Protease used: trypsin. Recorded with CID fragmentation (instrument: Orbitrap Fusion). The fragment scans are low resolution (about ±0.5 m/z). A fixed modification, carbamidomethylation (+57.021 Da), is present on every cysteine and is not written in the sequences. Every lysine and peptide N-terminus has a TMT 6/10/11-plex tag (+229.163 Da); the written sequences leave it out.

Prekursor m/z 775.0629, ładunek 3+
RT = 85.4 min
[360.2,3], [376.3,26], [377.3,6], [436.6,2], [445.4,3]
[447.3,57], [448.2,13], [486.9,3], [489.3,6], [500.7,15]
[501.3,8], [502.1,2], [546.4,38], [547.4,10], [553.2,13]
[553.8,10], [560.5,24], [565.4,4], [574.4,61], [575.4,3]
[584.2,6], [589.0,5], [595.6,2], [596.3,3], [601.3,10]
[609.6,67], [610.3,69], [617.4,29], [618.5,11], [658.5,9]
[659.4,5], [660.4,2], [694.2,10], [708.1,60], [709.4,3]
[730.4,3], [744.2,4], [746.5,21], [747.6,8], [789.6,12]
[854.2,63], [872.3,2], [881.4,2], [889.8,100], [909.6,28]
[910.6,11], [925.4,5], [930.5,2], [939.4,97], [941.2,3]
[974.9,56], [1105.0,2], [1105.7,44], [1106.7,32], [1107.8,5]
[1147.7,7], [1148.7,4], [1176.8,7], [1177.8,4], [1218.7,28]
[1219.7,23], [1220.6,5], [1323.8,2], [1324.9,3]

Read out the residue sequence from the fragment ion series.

The 3+ precursor ion, m/z 775.0629, has neutral mass 2322.167 Da.

y fragments, read from the C-terminus, starting with one water and one proton (19.018):
y1 376.3: +357.3 = K(+229.16)
y2 447.3: +71.0 = A
y3 546.4: +99.1 = V
y4 617.4: +71.0 = A
y5 746.5: +129.1 = E
y6 909.6: +163.1 = Y
y8 1105.7: +196.1 = a gap, perhaps P + V
y9 1176.8: +71.1 = A
y10 1323.8: +147.0 = F
How far from the last y ion to MH+? 999.4 = unidentified residues

In the b series, reading runs from the N-terminus and begins at a proton (1.007):
b 584.2: +583.2 = unidentified residues
b 744.2: +160.0 = C(+57.02)
b 872.3: +128.1 = Q
b 1218.7: +346.4 = a gap, perhaps C(+57.02) + W

Between the cleavages of b 872.3 and y 1323.8, by the precursor mass: 128.1 = Q

Together the steps give [583.2]CQQFA[196.1]YEAVAK, with each open stretch written as its mass.

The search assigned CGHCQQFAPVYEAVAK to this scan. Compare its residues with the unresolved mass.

(tmt)-C(cam)GH weighs 583.274, for the gap of 583.2.
PV weighs 196.121, for the gap of 196.1.
Whole peptide: calculated 2322.165 Da, measured 2322.167.

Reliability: 99%
Fragment matches:
ion	m/z
y1	376.3
y2	447.3
y3	546.4
y4	617.4
y5	746.5
y6	909.6
y8	1105.7
y8²⁺	553.2
y9	1176.8
y9²⁺	589.0
y10	1323.8
b3	584.2
b4	744.2
b5	872.3
b6²⁺	500.7
b7²⁺	574.4
b8	1218.7
b8²⁺	609.6
b9²⁺	658.5
b10²⁺	708.1
b11²⁺	789.6
b12²⁺	854.2
b13²⁺	889.8
b15²⁺	974.9
b14²⁺ or y14²⁺	939.4
y1+i	377.3
y2+i	448.2
y3+i	547.4
y4+i	618.5
y5+i	747.6
y6+i	910.6
y8+i	1106.7
y9+i	1177.8
b8+i	1219.7